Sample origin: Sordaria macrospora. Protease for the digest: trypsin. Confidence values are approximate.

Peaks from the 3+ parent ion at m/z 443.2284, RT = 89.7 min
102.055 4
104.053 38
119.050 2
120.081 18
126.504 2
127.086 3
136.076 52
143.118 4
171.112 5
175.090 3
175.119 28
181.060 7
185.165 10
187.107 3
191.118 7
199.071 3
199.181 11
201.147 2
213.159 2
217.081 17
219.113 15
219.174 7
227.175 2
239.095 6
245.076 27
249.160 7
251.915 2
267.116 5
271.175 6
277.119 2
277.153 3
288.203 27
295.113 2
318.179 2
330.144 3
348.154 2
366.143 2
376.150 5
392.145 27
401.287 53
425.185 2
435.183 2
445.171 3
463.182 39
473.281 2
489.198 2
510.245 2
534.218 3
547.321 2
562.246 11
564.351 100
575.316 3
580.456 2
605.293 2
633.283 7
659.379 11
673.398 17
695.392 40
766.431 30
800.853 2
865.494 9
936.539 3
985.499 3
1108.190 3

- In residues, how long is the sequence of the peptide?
  It contains 11 residues.

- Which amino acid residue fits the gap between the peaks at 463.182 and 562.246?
  gap=99.064; residue=valine (V); residue mass=99.068

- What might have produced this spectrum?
  DEFAVAMYLIR (prob. 0.99)

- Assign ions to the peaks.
  102.055 = imm E, 104.053 = imm M, 120.081 = imm F, 136.076 = imm Y, 143.118 = AV-CO internal, 171.112 = AV internal, 175.119 = y1, 191.118 = FA-CO internal, 199.181 = LI-CO internal, 201.147 = y3^2, 217.081 = a2, 219.113 = FA internal, 227.175 = LI internal, 245.076 = b2, 249.160 = YL-CO internal, 267.116 = MY-CO internal, 271.175 = y2-NH3, 277.119 = EF internal, 277.153 = YL internal, 288.203 = y2, 295.113 = MY internal, 318.179 = FAV internal, 330.144 = EFA-H2O internal, 348.154 = EFA internal, 392.145 = b3, 401.287 = y3, 445.171 = b4-H2O, 463.182 = b4, 547.321 = y4-NH3, 562.246 = b5, 564.351 = y4, 605.293 = a6, 633.283 = b6, 695.392 = y5, 766.431 = y6, 865.494 = y7, 936.539 = y8

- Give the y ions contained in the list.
  y1, y2, y3, y4, y5, y6, y7 and y8.